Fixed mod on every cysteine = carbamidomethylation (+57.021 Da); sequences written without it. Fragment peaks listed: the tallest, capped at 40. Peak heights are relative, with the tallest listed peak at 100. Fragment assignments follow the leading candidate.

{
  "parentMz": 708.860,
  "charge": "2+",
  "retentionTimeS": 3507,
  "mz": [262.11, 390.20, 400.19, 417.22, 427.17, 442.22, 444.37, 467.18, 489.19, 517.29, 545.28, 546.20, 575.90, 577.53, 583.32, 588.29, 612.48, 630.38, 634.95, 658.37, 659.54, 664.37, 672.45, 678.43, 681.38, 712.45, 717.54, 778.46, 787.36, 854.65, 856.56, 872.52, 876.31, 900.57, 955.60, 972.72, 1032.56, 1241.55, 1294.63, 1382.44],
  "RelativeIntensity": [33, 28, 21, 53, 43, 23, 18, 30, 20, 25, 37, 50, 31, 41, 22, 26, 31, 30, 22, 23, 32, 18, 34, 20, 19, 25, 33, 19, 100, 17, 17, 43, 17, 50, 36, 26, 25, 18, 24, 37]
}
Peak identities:
417.22: y3
545.28: y4
658.37: y5
787.36: y6
900.57: y7
517.29: b5
630.38: b6
872.52: b8
400.19: y3-NH3
489.19: a5
Ranked matches:
1) STQEAIELQNQR	90%
PTMs: none
Theoretical neutral mass: 1415.7005 Da
Backbone bonds with an ion: 5 of 11
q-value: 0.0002
Order not shown by the fragments: S1-A5, N10-R12

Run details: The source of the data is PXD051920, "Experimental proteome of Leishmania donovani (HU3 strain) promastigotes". The sample was prepared from Leishmania donovani. Experimental condition: strain: HU3; material: promastigote cells; time: mid-logarithmic growth phase; medium: RPMI with 10% fetal bovine serum and hemin. Proteins were proteolysed with trypsin. The mass spectrometer used for acquisition was LTQ Orbitrap Velos. Fragment m/z values are accurate only to about 0.5.